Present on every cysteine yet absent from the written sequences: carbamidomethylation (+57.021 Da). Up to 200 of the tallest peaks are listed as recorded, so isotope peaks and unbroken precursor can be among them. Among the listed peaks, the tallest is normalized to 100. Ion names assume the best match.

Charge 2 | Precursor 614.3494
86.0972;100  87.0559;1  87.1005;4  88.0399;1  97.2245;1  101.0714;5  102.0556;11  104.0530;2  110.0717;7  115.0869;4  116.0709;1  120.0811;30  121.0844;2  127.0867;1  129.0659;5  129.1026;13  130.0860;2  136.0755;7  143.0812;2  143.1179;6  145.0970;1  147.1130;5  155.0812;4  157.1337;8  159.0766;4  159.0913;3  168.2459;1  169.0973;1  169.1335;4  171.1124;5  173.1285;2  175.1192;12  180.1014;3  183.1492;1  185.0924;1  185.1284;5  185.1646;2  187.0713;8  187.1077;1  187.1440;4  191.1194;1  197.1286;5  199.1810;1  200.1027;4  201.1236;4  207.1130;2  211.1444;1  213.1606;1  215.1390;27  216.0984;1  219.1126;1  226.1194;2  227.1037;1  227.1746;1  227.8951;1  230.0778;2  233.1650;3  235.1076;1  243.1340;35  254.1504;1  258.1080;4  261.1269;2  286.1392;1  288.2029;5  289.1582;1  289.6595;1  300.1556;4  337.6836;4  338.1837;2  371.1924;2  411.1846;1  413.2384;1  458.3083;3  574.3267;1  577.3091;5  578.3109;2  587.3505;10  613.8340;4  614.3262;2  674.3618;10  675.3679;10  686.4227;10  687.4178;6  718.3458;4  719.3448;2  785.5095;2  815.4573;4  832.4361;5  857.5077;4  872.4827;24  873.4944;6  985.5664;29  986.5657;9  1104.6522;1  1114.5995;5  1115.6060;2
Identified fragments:
175.1192 → y1 +R
288.2029 → y2 +L
458.3083 → y4 +AV
587.3505 → y5 +E
686.4227 → y6 +V
815.4573 → y7 +E
872.4827 → y8 +G
985.5664 → y9 +L
1114.5995 → y10 +E
243.1340 → b2 +IE
413.2384 → b4 +LG
215.1390 → a2
143.1179 → int(LG-CO)
159.0766 → int(GE-CO)
171.1124 → int(LG)
185.1646 → int(VL-CO)
187.0713 → int(GE)
213.1606 → int(VL)
286.1392 → int(GEV)
300.1556 → int(ELG)
86.0972 → immonium L/I
102.0556 → immonium E
87.1005 → immonium L/I isotope
986.5657 → y9 isotope
1115.6060 → y10 isotope
Candidate peptides:
  IELGEVEAVLR: almost certain
Mods: none
Calculated monoisotopic mass: 1226.6871 Da
Precursor mass error: -2.3 ppm
Precursor neutral mass: 1226.684 Da

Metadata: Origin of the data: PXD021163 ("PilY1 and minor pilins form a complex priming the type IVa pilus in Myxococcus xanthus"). The sample was prepared from Myxococcus xanthus DK 1622. Recorded for this sample: strain: DK1622 derivative. Proteins were digested with trypsin. Run on Q Exactive.